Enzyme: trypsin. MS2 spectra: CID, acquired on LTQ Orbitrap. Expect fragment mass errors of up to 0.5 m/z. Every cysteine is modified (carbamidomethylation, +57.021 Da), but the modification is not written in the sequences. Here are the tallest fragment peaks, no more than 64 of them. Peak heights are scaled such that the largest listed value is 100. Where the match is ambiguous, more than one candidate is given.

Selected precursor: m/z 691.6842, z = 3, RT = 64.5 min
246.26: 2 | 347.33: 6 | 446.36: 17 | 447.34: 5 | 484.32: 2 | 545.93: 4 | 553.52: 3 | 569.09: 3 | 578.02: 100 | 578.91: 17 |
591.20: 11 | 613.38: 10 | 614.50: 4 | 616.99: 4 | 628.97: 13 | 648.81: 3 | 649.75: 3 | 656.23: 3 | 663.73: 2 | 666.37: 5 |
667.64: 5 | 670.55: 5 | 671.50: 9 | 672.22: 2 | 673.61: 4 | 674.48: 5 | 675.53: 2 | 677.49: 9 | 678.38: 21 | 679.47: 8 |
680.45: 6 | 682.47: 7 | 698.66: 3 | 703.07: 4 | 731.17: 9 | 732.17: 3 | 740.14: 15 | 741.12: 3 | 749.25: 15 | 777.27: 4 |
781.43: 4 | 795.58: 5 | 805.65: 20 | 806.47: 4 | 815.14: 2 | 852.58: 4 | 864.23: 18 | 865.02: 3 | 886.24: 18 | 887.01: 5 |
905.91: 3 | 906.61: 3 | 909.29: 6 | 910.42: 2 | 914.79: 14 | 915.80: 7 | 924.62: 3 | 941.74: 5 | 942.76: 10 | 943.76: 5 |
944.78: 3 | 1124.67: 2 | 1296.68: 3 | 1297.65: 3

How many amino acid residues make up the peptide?
The peptide is 18 residues long.

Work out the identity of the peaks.
246.26 y2; 347.33 y3; 446.36 y4; 447.34 y4 isotope; 484.32 b4; 613.38 b5; 614.50 b5 isotope; 648.81 b11++; 678.38 y6; 679.47 y6 isotope; 731.17 y13++; 740.14 b13-H2O++; 749.25 b13++; 781.43 b7; 795.58 y14++; 805.65 b14-H2O++; 864.23 b15++; 906.61 y8; 914.79 b16++; 1296.68 b11

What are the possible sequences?
LIAWEPAQEEEVTMVTAR
P(correct): 0.99

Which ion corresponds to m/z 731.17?
The m/z 731.17 peak is y13++, meaning the last 13 residues (PAQEEEVTMVTAR), charge 2+.